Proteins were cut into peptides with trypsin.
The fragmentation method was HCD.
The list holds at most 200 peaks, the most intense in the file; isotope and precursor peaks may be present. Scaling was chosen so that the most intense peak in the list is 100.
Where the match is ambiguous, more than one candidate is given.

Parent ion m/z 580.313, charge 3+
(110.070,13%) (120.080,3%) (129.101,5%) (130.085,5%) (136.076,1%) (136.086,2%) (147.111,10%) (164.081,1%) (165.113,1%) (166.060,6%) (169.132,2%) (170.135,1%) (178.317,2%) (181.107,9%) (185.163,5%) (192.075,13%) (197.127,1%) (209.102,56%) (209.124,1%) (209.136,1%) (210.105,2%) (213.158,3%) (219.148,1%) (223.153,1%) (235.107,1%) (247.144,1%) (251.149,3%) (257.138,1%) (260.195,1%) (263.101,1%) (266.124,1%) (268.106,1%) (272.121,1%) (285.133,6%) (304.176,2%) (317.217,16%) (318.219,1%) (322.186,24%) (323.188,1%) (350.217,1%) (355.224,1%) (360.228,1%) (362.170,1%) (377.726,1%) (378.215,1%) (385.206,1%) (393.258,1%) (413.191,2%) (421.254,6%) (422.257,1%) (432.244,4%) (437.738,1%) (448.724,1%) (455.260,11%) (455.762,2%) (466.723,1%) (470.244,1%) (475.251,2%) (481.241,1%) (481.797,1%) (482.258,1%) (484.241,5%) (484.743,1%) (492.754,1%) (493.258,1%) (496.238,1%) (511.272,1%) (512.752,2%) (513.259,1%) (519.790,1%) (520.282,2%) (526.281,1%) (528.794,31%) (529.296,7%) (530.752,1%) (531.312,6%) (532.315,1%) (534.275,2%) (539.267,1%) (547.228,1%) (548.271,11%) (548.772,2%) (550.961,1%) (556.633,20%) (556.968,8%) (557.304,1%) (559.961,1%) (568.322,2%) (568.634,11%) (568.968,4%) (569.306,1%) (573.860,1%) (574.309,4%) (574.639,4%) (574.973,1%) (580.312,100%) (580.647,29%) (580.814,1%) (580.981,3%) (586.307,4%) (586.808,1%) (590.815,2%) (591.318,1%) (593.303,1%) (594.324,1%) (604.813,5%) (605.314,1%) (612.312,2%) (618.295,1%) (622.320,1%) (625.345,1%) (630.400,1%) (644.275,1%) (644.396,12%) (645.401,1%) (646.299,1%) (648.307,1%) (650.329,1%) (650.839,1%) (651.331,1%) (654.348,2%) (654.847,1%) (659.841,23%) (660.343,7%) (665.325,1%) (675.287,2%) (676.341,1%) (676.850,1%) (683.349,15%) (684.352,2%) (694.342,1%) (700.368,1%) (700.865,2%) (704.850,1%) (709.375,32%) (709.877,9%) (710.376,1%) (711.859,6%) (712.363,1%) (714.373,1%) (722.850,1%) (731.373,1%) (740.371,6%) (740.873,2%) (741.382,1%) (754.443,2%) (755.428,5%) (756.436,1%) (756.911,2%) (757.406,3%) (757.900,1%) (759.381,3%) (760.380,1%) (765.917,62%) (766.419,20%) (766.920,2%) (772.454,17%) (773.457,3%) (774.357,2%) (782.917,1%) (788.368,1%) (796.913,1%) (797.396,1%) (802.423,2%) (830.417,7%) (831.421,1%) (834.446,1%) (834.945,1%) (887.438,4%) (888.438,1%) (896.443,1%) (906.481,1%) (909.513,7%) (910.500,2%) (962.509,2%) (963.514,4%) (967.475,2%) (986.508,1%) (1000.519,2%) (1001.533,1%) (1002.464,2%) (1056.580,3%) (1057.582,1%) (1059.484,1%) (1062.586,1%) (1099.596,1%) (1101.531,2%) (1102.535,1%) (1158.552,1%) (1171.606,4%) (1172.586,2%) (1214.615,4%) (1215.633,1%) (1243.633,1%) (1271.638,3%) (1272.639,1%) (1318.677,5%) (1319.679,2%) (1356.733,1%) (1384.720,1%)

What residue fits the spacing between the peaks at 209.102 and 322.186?
The residue mass of leucine or isoleucine (L/I) is 113.084, which matches the gap of 113.084.

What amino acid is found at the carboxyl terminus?
That is lysine (K).

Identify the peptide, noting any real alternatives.
AHLVFDFHQIVDGLK (0.99)

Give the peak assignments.
110.070 [imm(H)], 120.080 [imm(F)], 129.101 [y1-H2O], 130.085 [y1-NH3], 147.111 [y1], 181.107 [a2], 185.163 [internal-LV-CO], 209.102 [b2], 210.105 [b2 iso1], 213.158 [internal-LV], 219.148 [internal-VF-CO], 223.153 [internal-HL-CO], 235.107 [internal-FD-CO], 247.144 [internal-VF], 251.149 [internal-HL], 257.138 [internal-FH-CO], 260.195 [y2], 263.101 [internal-FD], 266.124 [internal-HQ], 272.121 [internal-VDG], 285.133 [internal-FH], 304.176 [b3-H2O], 317.217 [y3], 318.219 [y3 iso1], 322.186 [b3], 323.188 [b3 iso1], 350.217 [internal-HLV], 360.228 [internal-LVF], 362.170 [internal-VFD], 377.726 [y7-H2O++], 378.215 [y7-NH3++], 385.206 [internal-IVDG], 393.258 [a4], 413.191 [internal-FHQ], 421.254 [b4], 422.257 [b4 iso1], 432.244 [y4], 455.260 [y8++], 455.762 [y8++ iso1], 475.251 [internal-LVFD], 484.241 [b8++], 484.743 [b8++ iso1], 519.790 [y9-H2O++], 520.282 [y9-NH3++], 528.794 [y9++], 529.296 [y9++ iso1], 531.312 [y5], 532.315 [y5 iso1], 539.267 [b9-H2O++], 547.228 [internal-FDFH], 548.271 [b9++], 548.772 [b9++ iso1], 556.633 [y14+++], 556.968 [y14+++ iso1], 557.304 [y14+++ iso2], 568.322 [b5], 574.309 [prec-H2O+++], 574.639 [prec-H2O+++ iso1], 574.973 [prec-H2O+++ iso2], 580.312 [prec+++], 580.647 [prec+++ iso1], 580.981 [prec+++ iso2], 586.307 [y10++], 586.808 [y10++ iso1], 604.813 [b10++], 605.314 [b10++ iso1], 644.396 [y6], 645.401 [y6 iso1], 650.839 [y11-H2O++], 651.331 [y11-NH3++], 654.348 [b11++], 654.847 [b11++ iso1], 659.841 [y11++], 660.343 [y11++ iso1], 683.349 [b6], 684.352 [b6 iso1], 700.368 [y12-H2O++], 700.865 [y12-NH3++], 709.375 [y12++], 709.877 [y12++ iso1], 710.376 [y12++ iso2], 711.859 [b12++], 712.363 [b12++ iso1], 740.371 [b13++], 740.873 [b13++ iso1], 754.443 [y7-H2O], 755.428 [y7-NH3], 756.436 [y7-NH3 iso1], 756.911 [y13-H2O++], 757.406 [y13-NH3++], 765.917 [y13++], 766.419 [y13++ iso1], 766.920 [y13++ iso2], 772.454 [y7], 773.457 [y7 iso1], 796.913 [b14++], 802.423 [a7], 830.417 [b7], 831.421 [b7 iso1], 834.446 [y14++], 834.945 [y14++ iso1], 909.513 [y8], 967.475 [b8], 1056.580 [y9], 1057.582 [y9 iso1], 1171.606 [y10], 1318.677 [y11], 1319.679 [y11 iso1]